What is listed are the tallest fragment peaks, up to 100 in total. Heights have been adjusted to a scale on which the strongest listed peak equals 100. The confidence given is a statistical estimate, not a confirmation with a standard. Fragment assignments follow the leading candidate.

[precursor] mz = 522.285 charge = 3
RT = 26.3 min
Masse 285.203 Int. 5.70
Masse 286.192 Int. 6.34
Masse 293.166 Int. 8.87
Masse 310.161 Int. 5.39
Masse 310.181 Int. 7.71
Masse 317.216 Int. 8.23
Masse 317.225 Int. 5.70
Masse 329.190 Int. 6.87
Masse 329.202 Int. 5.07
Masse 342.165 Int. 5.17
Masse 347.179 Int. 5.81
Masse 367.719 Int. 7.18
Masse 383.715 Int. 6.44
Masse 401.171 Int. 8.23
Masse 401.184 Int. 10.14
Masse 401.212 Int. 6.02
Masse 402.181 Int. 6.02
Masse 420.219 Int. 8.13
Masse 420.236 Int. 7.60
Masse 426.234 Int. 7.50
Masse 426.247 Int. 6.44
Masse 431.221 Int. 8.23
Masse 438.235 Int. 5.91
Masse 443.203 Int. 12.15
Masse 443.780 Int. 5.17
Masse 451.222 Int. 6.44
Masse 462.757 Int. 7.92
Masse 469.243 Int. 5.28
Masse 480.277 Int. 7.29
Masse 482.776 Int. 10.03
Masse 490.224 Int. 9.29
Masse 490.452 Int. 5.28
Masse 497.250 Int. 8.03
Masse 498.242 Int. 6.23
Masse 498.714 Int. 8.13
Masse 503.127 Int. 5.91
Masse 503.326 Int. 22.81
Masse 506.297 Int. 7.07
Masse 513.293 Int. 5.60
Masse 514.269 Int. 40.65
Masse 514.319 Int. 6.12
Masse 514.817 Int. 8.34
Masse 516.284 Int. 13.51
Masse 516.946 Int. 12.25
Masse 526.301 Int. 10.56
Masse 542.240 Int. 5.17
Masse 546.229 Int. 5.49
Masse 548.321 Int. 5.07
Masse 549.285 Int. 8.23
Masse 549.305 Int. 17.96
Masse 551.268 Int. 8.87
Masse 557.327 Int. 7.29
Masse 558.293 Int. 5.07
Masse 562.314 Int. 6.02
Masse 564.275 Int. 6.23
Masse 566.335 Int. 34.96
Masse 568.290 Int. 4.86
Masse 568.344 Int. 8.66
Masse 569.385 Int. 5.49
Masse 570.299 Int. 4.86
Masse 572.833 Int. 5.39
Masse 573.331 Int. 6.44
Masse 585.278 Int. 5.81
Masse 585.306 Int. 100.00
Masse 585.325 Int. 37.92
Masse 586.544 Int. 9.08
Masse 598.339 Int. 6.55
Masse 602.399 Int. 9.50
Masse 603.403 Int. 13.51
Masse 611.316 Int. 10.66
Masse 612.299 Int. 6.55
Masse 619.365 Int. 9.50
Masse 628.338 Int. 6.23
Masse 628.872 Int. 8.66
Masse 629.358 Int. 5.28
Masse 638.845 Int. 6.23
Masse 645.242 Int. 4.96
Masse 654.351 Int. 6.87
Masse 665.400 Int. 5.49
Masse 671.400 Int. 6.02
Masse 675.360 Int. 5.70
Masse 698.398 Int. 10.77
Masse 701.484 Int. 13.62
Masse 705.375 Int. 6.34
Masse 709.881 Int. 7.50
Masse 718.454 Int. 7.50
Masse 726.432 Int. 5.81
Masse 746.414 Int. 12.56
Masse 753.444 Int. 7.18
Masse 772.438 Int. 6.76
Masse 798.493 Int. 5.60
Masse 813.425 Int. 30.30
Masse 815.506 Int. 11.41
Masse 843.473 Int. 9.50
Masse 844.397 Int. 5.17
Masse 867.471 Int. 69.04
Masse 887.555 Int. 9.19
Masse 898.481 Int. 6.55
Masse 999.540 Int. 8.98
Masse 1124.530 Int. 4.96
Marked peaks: [(310.181, "y2+ +YK"), (438.235, "y3+ +Q"), (566.335, "y4+ +K"), (665.400, "y5+ +V"), (867.471, "y7+ +DS"), (526.301, "y9++ +AL"), (401.184, "b3+ +RED"), (514.269, "b4+ +L"), (585.306, "b5+ +A"), (698.398, "b6+ +L"), (813.425, "b7+ +D"), (999.540, "b9+ +SV"), (628.338, "b11++ +KQ"), (709.881, "b12++ +Y"), (549.305, "y4-NH3+"), (367.719, "y6-H2O++"), (497.250, "b4-NH3+"), (568.290, "b5-NH3+"), (516.284, "prec-H2O+++")]
Candidate: REDLALDSVKQYK, 99%
Modified residues: none
Elemental formula: C68H113N19O23
Monoisotopic mass: 1563.8257 Da
Intensity explained: 39%
Backbone bonds with an ion: 10 of 12
Precursor neutral mass: 1563.833 Da
Residues whose order the peaks leave open: R1-D3

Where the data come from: organism=Arabidopsis thaliana. Recorded for this sample: material: seedlings; time: 10 days; extract: anti-GFP immunoprecipitation. Protease used: trypsin. Mass spectrometer timsTOF Pro, fragmentation CID.